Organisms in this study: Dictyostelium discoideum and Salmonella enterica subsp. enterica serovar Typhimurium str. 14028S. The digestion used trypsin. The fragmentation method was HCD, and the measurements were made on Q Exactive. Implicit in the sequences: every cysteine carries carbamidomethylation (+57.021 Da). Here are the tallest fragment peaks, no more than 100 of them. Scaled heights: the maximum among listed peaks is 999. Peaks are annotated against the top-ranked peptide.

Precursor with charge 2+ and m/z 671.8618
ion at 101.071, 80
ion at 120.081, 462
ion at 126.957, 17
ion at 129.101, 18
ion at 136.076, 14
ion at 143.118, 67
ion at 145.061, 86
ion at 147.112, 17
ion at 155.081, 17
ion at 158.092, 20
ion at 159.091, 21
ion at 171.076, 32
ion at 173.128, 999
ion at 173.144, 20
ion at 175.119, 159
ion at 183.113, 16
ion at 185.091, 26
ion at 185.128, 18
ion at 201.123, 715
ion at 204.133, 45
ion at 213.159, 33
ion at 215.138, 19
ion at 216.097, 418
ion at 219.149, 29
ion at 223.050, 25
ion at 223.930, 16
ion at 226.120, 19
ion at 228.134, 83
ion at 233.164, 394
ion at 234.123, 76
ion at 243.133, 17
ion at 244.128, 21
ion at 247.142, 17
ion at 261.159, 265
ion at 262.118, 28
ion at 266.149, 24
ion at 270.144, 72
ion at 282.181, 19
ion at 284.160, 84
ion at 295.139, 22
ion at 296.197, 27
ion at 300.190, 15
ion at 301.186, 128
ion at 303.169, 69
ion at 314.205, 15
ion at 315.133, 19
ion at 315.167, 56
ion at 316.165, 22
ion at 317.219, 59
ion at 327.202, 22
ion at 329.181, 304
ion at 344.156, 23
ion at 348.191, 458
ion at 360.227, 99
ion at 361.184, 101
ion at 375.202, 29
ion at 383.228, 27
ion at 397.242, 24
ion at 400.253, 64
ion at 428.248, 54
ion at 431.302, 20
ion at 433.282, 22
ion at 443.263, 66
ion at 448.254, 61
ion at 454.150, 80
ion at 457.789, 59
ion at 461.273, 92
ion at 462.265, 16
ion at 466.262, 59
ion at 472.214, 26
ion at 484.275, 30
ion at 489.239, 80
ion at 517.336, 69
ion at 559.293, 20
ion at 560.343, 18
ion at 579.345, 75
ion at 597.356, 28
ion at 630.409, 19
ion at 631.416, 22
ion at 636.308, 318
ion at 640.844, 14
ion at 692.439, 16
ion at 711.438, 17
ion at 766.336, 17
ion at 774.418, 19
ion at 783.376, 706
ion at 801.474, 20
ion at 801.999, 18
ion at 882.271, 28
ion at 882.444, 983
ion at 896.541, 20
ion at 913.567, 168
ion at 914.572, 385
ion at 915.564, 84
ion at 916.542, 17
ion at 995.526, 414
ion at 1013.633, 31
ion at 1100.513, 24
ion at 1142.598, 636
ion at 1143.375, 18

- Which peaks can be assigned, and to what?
    175.119 y1+ +R
  361.184 y3+ +GE
  489.239 y4+ +Q
  636.308 y5+ +F
  783.376 y6+ +F
  882.444 y7+ +V
  995.526 y8+ +I
  1142.598 y9+ +F
  201.123 b2+ +TV
  348.191 b3+ +F
  461.273 b4+ +I
  560.343 b5+ +V
  158.092 y1-NH3+
  344.156 y3-NH3+
  472.214 y4-NH3+
  183.113 b2-H2O+
  443.263 b4-H2O+
  173.128 a2+
  433.282 a4+
  213.159 internal IV
  219.149 internal VF-CO
  233.164 internal FI-CO
  247.142 internal VF
  261.159 internal FI
  360.227 internal VFI
  101.071 immonium Q
  120.081 immonium F

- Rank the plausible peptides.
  {"TVFIVFFQGER": "99%"}

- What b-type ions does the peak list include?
  b2, b3, b4 and b5.

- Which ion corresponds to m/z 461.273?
  The ion at m/z 461.273 is b4+, corresponding to the first 4 residues (TVFI), charge 1+.

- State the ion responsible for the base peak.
  It is a2+ at m/z 173.128: the first 2 residues (TV), charge 1+, minus CO.